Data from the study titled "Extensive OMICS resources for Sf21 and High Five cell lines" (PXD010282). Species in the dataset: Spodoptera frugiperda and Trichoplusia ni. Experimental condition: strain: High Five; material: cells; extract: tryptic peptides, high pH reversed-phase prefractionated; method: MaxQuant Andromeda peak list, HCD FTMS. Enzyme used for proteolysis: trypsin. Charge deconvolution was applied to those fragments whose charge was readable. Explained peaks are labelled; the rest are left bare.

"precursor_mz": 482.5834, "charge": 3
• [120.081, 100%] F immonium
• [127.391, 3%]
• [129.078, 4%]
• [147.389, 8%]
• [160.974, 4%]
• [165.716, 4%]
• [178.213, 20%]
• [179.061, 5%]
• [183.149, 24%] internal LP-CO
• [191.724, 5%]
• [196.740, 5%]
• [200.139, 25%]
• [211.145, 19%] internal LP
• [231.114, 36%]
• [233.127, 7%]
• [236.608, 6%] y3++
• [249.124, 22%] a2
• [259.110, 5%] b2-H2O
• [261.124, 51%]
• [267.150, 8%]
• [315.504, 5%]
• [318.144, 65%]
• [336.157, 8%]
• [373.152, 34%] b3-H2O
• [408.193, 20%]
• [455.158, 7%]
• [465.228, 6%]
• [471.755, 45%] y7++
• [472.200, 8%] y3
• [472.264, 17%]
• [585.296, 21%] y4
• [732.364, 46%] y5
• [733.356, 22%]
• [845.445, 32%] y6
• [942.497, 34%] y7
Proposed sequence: EFNLPLFLHC(cam)R [0.99]
Modifications: carbamidomethylation on C10 | Formula: C67H100N18O16S | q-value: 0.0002 | Protein match: Deoxyribonuclease TATDN1 (LOC113502851, A0A7E5WI65) | Residues: 144-154 | Protein's organism: Trichoplusia ni | Observed mass: 1444.728 Da | Order not fixed by the main ion series: E1-L4, H9-R11